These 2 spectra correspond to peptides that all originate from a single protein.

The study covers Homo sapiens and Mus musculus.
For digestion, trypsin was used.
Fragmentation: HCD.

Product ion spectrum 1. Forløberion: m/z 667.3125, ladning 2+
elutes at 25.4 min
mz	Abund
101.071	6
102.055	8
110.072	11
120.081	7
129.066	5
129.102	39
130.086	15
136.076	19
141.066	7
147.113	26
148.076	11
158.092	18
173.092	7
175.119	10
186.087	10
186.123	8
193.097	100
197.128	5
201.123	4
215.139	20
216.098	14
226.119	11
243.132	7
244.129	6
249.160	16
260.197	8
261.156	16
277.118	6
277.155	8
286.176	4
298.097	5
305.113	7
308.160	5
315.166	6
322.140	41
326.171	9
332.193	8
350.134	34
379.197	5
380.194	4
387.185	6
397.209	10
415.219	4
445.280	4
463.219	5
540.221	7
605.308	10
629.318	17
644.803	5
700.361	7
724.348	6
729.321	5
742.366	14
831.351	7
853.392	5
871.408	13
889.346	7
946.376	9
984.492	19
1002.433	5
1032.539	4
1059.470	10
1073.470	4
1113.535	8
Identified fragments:
147.113: y1
261.156: y2
332.193: y3
445.280: y4
605.308: y5
742.366: y6
871.408: y7
984.492: y8
1113.535: y9
350.134: b2
463.219: b3
729.321: b5
889.346: b6
1002.433: b7
1073.470: b8
129.102: y1-H2O
130.086: y1-NH3
244.129: y2-NH3
315.166: y3-NH3
853.392: y7-H2O
193.097: a1
322.140: a2
158.092: AN-CO internal
186.087: AN internal
215.139: EI-CO internal
243.132: EI internal
298.097: HC(cam) internal
380.194: IEH internal
540.221: IEHC(cam) internal
102.055: imm E
110.072: imm H
136.076: imm Y
Interpretation: (cam)-YEIEHC(cam)LANK - 85%; or none of these - 15%

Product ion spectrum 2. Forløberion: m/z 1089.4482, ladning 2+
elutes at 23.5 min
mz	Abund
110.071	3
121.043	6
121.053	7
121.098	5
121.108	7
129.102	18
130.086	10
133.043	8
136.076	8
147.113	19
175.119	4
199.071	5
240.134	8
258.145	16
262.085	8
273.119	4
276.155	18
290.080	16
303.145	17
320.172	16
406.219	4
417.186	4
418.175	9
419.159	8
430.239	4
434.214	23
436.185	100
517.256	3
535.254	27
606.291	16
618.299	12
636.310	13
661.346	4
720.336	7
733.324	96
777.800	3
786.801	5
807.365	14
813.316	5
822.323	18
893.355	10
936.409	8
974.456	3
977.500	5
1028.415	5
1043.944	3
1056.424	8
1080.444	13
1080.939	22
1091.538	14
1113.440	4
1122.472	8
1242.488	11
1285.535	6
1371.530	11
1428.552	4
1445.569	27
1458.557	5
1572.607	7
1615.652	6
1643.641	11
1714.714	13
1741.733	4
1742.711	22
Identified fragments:
147.113: y1
276.155: y2
436.185: y3
535.254: y4
606.291: y5
720.336: y6
807.365: y7
936.409: y8
1122.472: y10
1285.535: y11
1445.569: y12
320.172: b2
434.214: b3
618.299: b5
733.324: b6
893.355: b7
1056.424: b8
1113.440: b9
1242.488: b10
1371.530: b11
1458.557: b12
1572.607: b13
786.801: b13++
1643.641: b14
822.323: b14++
1742.711: b15
129.102: y1-H2O
130.086: y1-NH3
258.145: y2-H2O
418.175: y3-H2O
419.159: y3-NH3
1428.552: y12-NH3
303.145: b2-NH3
417.186: b3-NH3
777.800: b13-H2O++
813.316: b14-H2O++
406.219: a3
1615.652: a14
1714.714: a15
1080.444: p-H2O++
1080.939: p-NH3++
262.085: C(cam)E-CO internal
273.119: SNA internal
290.080: C(cam)E internal
133.043: imm C(cam)
136.076: imm Y
Interpretation: YRNPSN(deam)C(cam)YGEESNAVC(cam)EK - 99%

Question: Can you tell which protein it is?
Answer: Alpha-2-macroglobulin (A2M, Q7SIH1, Bos taurus).